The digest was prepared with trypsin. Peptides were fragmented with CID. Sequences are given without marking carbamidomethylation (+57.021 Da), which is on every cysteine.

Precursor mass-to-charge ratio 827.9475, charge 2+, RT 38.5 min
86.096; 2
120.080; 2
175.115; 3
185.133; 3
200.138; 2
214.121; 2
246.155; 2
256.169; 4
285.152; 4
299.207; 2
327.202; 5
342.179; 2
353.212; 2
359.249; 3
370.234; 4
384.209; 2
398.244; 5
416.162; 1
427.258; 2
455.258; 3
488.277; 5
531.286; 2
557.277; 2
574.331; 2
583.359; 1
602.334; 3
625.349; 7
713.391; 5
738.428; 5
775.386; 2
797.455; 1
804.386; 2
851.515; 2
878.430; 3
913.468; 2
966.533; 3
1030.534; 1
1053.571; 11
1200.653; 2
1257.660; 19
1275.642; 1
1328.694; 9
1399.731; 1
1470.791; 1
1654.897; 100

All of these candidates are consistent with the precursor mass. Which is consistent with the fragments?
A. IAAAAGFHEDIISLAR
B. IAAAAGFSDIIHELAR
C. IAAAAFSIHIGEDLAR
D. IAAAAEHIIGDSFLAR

IAAAAGFSDIIHELAR, choice B. The matched b and y ions number 13 for A, 19 for B, 9 for C and 9 for D.

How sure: firm
What each peak is:
y1	175.12
y2	246.16
y4	488.28
y5	625.35
y6	738.43
y7	851.52
y8	966.53
y9	1053.57
y10	1200.65
y11	1257.66
y12	1328.69
y13	1399.73
y14	1470.79
b3	256.17
b4	327.20
b5	398.24
b6	455.26
b7	602.33
b9	804.39
a4	299.21
a7	574.33
precursor	1654.90
internal AAA	214.12
imm. L/I	86.10
imm. F	120.08